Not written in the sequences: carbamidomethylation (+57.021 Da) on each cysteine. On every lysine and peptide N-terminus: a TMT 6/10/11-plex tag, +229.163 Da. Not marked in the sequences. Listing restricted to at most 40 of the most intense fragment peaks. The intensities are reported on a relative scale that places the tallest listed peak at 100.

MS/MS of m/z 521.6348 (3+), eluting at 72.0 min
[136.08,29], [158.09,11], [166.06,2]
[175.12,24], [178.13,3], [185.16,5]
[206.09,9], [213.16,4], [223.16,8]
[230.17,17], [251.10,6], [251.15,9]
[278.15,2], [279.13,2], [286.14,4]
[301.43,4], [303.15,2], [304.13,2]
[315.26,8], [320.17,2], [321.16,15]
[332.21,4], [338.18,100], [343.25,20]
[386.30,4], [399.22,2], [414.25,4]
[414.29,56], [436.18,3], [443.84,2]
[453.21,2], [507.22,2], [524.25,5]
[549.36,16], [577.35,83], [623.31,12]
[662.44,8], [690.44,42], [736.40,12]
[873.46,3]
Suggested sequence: IAYIHLVADYR (confident)
Mods: only the fixed ones
Precursor mass error: +0.4 ppm
Bonds covered: 10 of 10
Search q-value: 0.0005
From protein: Ubiquitin-protein ligase E3C (Ube3c, Q80U95)
Position in protein: 917-927
Precursor neutral mass: 1561.883 Da
Order not shown by the fragments: none
Explained peaks: 136.08 [imm. Y]; 158.09 [y1-NH3]; 175.12 [y1]; 185.16 [int(LV-CO)]; 213.16 [int(LV)]; 223.16 [int(IH-CO)]; 230.17 [intact tag]; 251.15 [int(IH)]; 286.14 [int(VAD)]; 315.26 [a1]; 320.17 [y2-H2O]; 321.16 [y2-NH3]; 338.18 [y2]; 343.25 [b1]; 386.30 [a2]; 399.22 [int(LVAD)]; 414.25 [b5++]; 414.29 [b2]; 436.18 [y3-NH3]; 453.21 [y3]; 507.22 [y4-NH3]; 524.25 [y4]; 549.36 [a3]; 577.35 [b3]; 623.31 [y5]; 662.44 [a4]; 690.44 [b4]; 736.40 [y6]; 873.46 [y7]

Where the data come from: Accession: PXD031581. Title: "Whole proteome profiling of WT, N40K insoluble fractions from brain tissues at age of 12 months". The sample originates from Mus musculus. Sample details: run type: fraction series; material: hippocampus; time: 12 months of age; extract: RIPA-insoluble fraction (8 M urea, 2% SDS); tmt mix: wild type and N40K transgenic; fraction: 32. Digestion protease: trypsin. Peptides were fragmented with HCD and the spectra were recorded on Q Exactive HF.